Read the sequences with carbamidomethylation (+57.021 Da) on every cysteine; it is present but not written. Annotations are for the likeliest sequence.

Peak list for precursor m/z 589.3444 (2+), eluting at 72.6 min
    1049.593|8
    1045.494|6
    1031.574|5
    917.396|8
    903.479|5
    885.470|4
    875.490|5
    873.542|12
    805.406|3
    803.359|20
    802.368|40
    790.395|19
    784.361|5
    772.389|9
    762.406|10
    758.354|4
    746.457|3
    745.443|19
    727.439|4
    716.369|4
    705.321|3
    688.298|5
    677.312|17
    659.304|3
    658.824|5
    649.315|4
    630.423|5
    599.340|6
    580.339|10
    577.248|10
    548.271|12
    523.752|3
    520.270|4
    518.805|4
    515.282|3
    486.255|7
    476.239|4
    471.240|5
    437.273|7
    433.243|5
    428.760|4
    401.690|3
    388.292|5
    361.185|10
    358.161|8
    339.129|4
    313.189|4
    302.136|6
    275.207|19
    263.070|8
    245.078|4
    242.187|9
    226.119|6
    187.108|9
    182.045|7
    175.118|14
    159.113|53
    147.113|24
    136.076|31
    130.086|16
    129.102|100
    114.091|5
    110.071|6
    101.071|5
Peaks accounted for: [(147.11, "y1"), (275.21, "y2"), (388.29, "y3"), (630.42, "y5"), (745.44, "y6"), (873.54, "y7"), (437.27, "y7^2"), (518.81, "y8^2"), (433.24, "b3"), (548.27, "b4"), (677.31, "b5"), (790.40, "b6"), (903.48, "b7"), (1031.57, "b8"), (129.10, "y1-H2O"), (130.09, "y1-NH3"), (727.44, "y6-H2O"), (428.76, "y7-NH3^2"), (659.30, "b5-H2O"), (772.39, "b6-H2O"), (885.47, "b7-H2O"), (114.09, "a1"), (649.32, "a5"), (762.41, "a6"), (875.49, "a7"), (580.34, "precursor-H2O^2"), (358.16, "internal DEI"), (486.26, "internal KDEI"), (136.08, "imm(Y)")]
Sequence: [+27.9949]-LYKDEIIKK (85%)
PTMs: formylation on the N-terminus; Explained intensity: 56%; Measured neutral mass: 1176.674 Da; Stretches of unproven order: none

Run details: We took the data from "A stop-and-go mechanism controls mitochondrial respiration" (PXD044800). Sample source (organism): Saccharomyces cerevisiae. Sample conditions: material: mitochondria. Enzyme used for proteolysis: trypsin. Instrument for these spectra: Orbitrap Exploris 480.